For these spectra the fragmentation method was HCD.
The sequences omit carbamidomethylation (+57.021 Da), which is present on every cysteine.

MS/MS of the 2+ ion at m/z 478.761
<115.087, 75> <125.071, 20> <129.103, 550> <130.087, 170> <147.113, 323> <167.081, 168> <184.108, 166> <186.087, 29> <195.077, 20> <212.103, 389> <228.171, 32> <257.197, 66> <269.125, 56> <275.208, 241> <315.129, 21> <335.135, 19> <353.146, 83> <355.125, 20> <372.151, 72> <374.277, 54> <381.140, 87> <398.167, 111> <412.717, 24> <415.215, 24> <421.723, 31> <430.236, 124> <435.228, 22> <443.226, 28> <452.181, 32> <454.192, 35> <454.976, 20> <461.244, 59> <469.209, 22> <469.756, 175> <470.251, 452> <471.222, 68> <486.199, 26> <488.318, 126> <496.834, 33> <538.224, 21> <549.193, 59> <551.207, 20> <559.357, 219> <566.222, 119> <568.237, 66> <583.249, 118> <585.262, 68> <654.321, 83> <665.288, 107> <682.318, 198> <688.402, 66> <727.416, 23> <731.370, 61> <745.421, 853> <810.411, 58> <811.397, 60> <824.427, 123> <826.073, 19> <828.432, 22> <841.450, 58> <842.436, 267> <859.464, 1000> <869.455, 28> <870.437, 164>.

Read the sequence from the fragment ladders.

Precursor: m/z 478.761; charge: 2+; neutral mass: 955.507 Da.

y-ion ladder, read starting at the C-terminus, from H2O plus a proton (19.018):
y1 147.113: +128.095 = K
y2 275.208: +128.095 = K
y3 374.277: +99.069 = V
y4 488.318: +114.041 = N
y5 559.357: +71.039 = A
y6 688.402: +129.045 = E
y7 745.421: +57.019 = G
y8 859.464: +114.043 = N
Last y -> MH+ (whole peptide): 97.05 = P

b series, read from the N-terminus, beginning at a proton (1.007):
b2 212.103: +211.096 = possibly N + P
b3 269.125: +57.022 = G
b4 398.167: +129.042 = E
b5 469.209: +71.042 = A
b6 583.249: +114.040 = N
b7 682.318: +99.069 = V
b8 810.411: +128.093 = K
Between the last b ion and the whole peptide (MH+ - H2O): 128.09 = K

Peptide: PNGEANVKK | calculated mass: 955.509 Da.

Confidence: 99%
Identified fragments: 147.113 y1+, 275.208 y2+, 374.277 y3+, 488.318 y4+, 559.357 y5+, 688.402 y6+, 745.421 y7+, 859.464 y8+, 430.236 y8++, 212.103 b2+, 269.125 b3+, 398.167 b4+, 469.209 b5+, 583.249 b6+, 682.318 b7+, 810.411 b8+, 129.103 y1-H2O+, 130.087 y1-NH3+, 257.197 y2-H2O+, 727.416 y7-H2O+, 841.450 y8-H2O+, 842.436 y8-NH3+, 421.723 y8-NH3++, 195.077 b2-NH3+, 381.140 b4-NH3+, 452.181 b5-NH3+, 566.222 b6-NH3+, 665.288 b7-NH3+, 184.108 a2+, 654.321 a7+, 469.756 prec-H2O++, 470.251 prec-NH3++, 186.087 AN internal, 228.171 VK internal, 315.129 EAN internal, 372.151 NGEA internal